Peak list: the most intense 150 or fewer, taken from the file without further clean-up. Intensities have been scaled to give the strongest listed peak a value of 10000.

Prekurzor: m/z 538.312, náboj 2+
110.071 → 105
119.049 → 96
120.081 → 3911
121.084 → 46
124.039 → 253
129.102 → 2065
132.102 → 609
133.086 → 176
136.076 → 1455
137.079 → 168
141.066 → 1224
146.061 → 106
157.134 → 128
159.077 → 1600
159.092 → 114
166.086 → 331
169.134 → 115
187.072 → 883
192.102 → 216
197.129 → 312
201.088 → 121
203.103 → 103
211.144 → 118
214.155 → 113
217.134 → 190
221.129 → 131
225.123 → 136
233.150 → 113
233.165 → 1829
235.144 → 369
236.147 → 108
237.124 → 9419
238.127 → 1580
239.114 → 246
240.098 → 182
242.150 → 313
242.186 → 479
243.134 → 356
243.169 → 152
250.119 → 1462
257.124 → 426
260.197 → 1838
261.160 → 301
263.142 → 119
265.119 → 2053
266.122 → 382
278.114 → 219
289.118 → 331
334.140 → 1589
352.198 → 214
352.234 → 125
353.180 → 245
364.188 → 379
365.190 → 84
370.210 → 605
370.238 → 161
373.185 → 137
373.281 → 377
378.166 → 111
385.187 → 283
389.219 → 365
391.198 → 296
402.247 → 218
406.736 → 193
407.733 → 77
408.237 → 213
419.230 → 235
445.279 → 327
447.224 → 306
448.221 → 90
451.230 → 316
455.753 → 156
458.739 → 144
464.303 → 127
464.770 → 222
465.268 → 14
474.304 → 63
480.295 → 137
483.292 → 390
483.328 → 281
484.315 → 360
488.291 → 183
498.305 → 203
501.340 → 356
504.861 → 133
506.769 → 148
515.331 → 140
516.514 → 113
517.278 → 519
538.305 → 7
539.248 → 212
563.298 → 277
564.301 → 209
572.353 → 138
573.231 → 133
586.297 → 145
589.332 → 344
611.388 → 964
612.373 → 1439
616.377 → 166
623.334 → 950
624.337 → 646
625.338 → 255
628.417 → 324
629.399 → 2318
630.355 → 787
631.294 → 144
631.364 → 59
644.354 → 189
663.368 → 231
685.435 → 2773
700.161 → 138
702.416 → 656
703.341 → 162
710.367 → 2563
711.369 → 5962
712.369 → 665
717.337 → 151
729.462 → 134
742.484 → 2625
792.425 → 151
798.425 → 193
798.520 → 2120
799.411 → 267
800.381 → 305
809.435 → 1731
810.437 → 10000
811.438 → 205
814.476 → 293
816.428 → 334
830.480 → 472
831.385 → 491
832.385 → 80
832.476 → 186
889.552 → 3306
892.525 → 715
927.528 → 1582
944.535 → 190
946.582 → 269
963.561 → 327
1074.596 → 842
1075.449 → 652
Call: GEFIQQLKL
Assignment confidence: 99%
PTMs: none
Elemental formula: C50H82N12O14
Theoretical neutral mass: 1074.6073 Da
Share of listed intensity explained: 26%
Neutral mass: 1074.609 Da
Residues whose order the peaks leave open: G1-E2
Ion assignments:
imm(F)	120.081
imm(F) 13C	121.084
y1	132.102
a2	159.077
b2	187.072
y2-18	242.186
y2-17	243.169
y2	260.197
b3	334.140
int(IQQ)	370.210
y3	373.281
int(FIQ)	389.219
a4	419.230
y7^2	445.279
b4	447.224
int(IQQL)	483.292
y4-18	483.328
y4-17	484.315
int(QQLK)	498.305
y4	501.340
int(FIQQ)	517.278
y5-17	612.373
y5	629.399
b6	703.341
y6	742.484
b7	816.428
y7	889.552
Probable second peptide in the scan: NYIGLINRI [z=2] - b2 278.114, b3 391.198, y3 402.247, b4 448.221, y4 515.331, y5 628.417, y6 685.435, y7 798.520, b8 944.535

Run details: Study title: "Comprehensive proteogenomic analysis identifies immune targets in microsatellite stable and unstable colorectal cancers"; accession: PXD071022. The origin of the sample is Homo sapiens. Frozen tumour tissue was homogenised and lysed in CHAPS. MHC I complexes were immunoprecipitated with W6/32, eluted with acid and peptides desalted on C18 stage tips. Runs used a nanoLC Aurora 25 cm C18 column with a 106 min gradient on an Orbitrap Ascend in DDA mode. Sample conditions: material: primary tumor tissue (large intestine); clinical group: colorectal adenocarcinoma; extract: HLA class I peptides (W6/32 immunoprecipitation). Undigested sample; no protease applied. Mass spectrometer used: Orbitrap Ascend.